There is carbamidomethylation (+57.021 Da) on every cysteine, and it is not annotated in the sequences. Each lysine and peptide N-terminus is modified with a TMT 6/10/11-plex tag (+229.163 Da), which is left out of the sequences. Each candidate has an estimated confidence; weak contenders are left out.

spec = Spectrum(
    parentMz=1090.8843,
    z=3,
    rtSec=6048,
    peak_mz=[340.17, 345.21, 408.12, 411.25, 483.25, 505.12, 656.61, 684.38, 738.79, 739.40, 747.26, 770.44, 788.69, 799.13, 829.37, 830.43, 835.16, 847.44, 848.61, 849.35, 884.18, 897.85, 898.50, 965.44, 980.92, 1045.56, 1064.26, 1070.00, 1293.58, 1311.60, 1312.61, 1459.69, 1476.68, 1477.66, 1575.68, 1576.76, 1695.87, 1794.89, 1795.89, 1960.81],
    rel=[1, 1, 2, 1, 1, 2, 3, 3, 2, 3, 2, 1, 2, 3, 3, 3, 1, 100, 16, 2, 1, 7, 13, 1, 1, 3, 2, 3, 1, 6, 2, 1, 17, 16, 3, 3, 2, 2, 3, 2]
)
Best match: VEDHGVVMSQPMGVVPGTANTSVVTSGETR
How sure: weak, 60%
Other possibilities: another sequence or form - weak, 40%
Assigned peaks: 656.61 = b10^2, 738.79 = y15^2, 799.13 = b13^2, 830.43 = y8-H2O, 897.85 = b15^2, 965.44 = b7, 1311.60 = b10, 1312.61 = b10 13C, 1476.68 = y15, 1477.66 = y15 13C, 1575.68 = y16, 1576.76 = y16 13C, 1695.87 = b14, 1794.89 = b15, 1795.89 = b15 13C

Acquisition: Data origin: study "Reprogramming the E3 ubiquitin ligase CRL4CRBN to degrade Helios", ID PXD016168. Sample from Homo sapiens. Experimental condition: run type: fraction series; strain: Jurkat; material: cells; health: T-cell acute lymphoblastic leukemia cell line; time: 4 hours; tmt channels: vehicle (DMSO) x3, ALV1 1 µM, ALV2 1 µM; fraction: 4. Proteolysis: trypsin. The peptide ions were fragmented by CID; the mass spectrometer was Orbitrap Fusion Lumos. The fragment scans are low resolution (about ±0.5 m/z).